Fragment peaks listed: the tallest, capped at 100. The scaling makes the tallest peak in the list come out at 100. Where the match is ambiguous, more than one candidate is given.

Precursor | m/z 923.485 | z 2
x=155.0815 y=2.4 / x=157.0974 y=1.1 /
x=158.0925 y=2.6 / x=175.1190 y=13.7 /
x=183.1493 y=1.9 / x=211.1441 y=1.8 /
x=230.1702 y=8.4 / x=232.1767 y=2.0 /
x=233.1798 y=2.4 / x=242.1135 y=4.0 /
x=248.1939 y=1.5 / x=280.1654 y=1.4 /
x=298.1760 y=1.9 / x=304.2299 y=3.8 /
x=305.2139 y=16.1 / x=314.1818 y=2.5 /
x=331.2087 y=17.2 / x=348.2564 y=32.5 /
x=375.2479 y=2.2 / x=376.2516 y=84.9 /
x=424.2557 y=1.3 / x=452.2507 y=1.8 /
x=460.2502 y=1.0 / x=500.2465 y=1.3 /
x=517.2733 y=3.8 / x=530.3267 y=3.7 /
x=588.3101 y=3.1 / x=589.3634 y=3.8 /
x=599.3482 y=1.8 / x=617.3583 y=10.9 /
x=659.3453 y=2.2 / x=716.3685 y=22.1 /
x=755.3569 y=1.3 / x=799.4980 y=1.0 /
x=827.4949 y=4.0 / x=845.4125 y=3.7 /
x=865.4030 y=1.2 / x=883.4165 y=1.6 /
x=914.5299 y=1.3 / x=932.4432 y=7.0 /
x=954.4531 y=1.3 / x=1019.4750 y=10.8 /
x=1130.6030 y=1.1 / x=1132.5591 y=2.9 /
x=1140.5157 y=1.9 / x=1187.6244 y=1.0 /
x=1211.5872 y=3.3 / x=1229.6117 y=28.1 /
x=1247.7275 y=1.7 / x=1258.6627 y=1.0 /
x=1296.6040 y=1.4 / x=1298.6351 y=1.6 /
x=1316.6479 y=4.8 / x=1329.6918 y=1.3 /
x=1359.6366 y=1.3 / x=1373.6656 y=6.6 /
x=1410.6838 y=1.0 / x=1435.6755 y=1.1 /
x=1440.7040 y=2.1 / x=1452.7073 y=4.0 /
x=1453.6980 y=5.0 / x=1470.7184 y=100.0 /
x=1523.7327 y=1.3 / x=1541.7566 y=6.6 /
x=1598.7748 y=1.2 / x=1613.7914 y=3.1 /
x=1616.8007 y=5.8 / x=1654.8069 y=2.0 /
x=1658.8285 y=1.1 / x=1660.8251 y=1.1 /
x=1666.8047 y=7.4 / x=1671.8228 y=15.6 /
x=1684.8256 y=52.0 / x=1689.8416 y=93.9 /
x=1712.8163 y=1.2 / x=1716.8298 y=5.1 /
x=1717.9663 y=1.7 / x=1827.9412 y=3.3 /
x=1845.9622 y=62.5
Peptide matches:
- [TMTpro]-APGSPLSSEGAAGEGVR, probability 0.99
Elemental formula: C71[13C]7H129N21[15N]2O28 | Calculated monoisotopic mass: 1844.9553 Da | Intensity explained: 67% | Cleavages seen: 15 of 16 | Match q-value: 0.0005 | Protein's organism: Homo sapiens | Neutral mass: 1844.955 Da | Order not fixed by the main ion series: G15-V16
Identified fragments: {"internal-PG": 155.08, "internal-GV": 157.10, "y1-17": 158.09, "y1": 175.12, "internal-PL-28": 183.15, "internal-PL": 211.14, "internal-PGS": 242.11, "internal-SPL-18": 280.17, "internal-SPL": 298.18, "whole tag": 305.21, "y3-17": 314.18, "y3": 331.21, "a1": 348.26, "b1": 376.25, "internal-PGSPL": 452.25, "y4": 460.25, "y5-17": 500.25, "y5": 517.27, "b3": 530.33, "y6": 588.31, "a4": 589.36, "b4-18": 599.35, "b4": 617.36, "y7": 659.35, "y8": 716.37, "a6": 799.50, "b6": 827.49, "y9": 845.41, "b7": 914.53, "y10": 932.44, "y11": 1019.48, "b9": 1130.60, "y12": 1132.56, "b10": 1187.62, "y13": 1229.61, "b11": 1258.66, "y14-18": 1298.64, "y14": 1316.65, "b12": 1329.69, "y15": 1373.67, "y16-18": 1452.71, "y16-17": 1453.70, "y16": 1470.72, "precursor": 1845.96}

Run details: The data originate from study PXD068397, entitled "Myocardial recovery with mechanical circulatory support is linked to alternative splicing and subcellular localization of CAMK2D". The analysed material came from Homo sapiens. The digest was prepared with trypsin. The spectra were recorded on Q Exactive HF-X. Processing: isotope clusters collapsed and converted to charge 1; other peaks left as measured.